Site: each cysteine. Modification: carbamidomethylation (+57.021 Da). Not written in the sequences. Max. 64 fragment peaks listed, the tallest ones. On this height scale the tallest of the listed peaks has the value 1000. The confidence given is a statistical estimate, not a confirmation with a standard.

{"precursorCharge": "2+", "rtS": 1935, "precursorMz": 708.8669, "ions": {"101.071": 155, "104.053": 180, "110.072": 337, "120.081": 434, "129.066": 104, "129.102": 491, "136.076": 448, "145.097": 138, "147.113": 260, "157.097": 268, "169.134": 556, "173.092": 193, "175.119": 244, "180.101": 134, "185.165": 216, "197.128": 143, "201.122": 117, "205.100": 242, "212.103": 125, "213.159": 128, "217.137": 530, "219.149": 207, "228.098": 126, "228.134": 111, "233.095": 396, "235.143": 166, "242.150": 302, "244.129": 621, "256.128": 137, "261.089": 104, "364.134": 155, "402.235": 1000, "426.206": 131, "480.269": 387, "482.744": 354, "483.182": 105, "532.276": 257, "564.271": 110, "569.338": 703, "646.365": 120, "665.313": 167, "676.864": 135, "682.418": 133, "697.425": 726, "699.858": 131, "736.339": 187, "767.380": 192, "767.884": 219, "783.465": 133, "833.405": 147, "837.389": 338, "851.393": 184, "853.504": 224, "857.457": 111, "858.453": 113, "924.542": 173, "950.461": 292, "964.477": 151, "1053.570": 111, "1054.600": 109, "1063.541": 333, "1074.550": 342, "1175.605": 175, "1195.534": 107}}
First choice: TMMEAGVPVVPGTK (confidence 0.99)
Mods: none
Elemental formula: C61H105N15O19S2
Calculated mass: 1415.7153 Da
From protein: Biotin carboxylase (accC, B0MI45)
Precursor neutral mass: 1415.719 Da
What each peak is: immonium M at 104.053; y_1-18 at 129.102; y_1 at 147.113; a_2 at 205.100; int AGV at 228.134; b_2 at 233.095; int PGT at 256.128; b_3 at 364.134; y_4 at 402.235; y_7 at 697.425; parent-18^2 at 699.858; y_9 at 853.504; y_10 at 924.542

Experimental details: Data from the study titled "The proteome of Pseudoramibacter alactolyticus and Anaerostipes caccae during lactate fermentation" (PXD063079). The study covers Anaerostipes caccae and Pseudoramibacter alactolyticus. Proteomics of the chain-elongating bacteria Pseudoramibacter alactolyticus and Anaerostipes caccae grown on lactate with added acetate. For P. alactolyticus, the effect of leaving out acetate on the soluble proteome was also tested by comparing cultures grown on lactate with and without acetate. The proteins had been digested by trypsin. Fragment spectra were generated by HCD and measured on Q Exactive.